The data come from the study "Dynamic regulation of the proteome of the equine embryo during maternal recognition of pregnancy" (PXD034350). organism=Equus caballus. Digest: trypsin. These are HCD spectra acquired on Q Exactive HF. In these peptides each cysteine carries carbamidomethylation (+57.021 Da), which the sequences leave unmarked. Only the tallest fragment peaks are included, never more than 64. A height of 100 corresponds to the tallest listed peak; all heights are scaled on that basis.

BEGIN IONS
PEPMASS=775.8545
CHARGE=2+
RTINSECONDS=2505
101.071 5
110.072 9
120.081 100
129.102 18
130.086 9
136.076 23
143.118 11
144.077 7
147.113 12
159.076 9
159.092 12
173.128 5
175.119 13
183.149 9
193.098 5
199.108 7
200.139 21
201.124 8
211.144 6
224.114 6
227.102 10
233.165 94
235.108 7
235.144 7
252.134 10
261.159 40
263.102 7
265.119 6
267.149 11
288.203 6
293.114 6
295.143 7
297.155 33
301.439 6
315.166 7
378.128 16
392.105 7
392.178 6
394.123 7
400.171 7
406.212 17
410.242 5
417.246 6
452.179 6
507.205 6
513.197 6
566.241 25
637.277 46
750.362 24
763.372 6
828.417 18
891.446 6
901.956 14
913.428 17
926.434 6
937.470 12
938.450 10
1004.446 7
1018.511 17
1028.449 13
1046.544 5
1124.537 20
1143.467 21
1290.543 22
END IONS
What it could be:
1) IFFDDYIACCVK [almost certain, 99%]
Molecular formula: C71H103N15O20S2
Precursor mass error: -0.0 ppm
Fragment matches: 120.081 = Imm-F; 129.102 = y1-H2O; 130.086 = y1-NH3; 136.076 = Imm-Y; 147.113 = y1; 233.165 = a2; 235.108 = int. FD-CO; 261.159 = b2; 263.102 = int. FD; 267.149 = int. FF-CO; 295.143 = int. FF; 378.128 = int. FDD; 392.105 = int. ACC; 392.178 = int. DYI; 394.123 = int. DDY; 406.212 = y3; 507.205 = int. DDYI; 566.241 = y4; 637.277 = y5; 750.362 = y6; 913.428 = y7; 1028.449 = y8; 1143.467 = y9; 1290.543 = y10